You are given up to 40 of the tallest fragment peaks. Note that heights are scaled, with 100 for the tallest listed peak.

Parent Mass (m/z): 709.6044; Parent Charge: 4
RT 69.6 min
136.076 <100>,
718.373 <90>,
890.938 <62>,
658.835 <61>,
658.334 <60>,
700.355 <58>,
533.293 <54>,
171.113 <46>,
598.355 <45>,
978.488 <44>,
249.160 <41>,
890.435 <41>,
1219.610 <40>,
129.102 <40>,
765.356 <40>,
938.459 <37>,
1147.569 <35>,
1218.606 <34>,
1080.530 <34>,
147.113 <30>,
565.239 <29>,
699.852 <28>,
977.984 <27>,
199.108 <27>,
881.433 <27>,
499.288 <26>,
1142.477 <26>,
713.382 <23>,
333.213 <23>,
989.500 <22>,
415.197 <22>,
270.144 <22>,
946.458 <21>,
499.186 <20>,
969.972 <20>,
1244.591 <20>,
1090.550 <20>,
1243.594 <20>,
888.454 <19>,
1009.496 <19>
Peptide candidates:
- AKLDAVDTNQNTALHYAAGYGQAESVK	almost certain
Modified residues: none
Molecular formula: C122H191N35O43
Calculated monoisotopic mass: 2834.3835 Da
Error: +1.8 ppm
Share of listed intensity explained: 56%
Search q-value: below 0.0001
Protein: STI1/HOP DP domain-containing protein (CHLRE_03g173350v5, A0A2K3DX75)
Residues: 299-325
Protein's organism: Chlamydomonas reinhardtii
Ion assignments: y1-H2O 129.102, imm. Y 136.076, y1 147.113, int. AV 171.113, y3 333.213, b5 499.288, y5 533.293, b6 598.355, b7 713.382, y7 718.373, y8 881.433, y17^2 890.435, y17^2 isotope 890.938, y9 938.459, b19^2 977.984, b19^2 isotope 978.488, y10 1009.496, y11 1080.530, y12 1243.594, y12 isotope 1244.591

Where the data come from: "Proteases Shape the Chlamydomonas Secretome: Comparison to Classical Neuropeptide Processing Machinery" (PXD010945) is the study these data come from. The sample under study is from Chlamydomonas reinhardtii. Experimental condition: material: soluble secretome of mating gametes; extract: SDS-PAGE gel slice, tryptic digest. For digestion, trypsin was used. Instrument used: Orbitrap Fusion.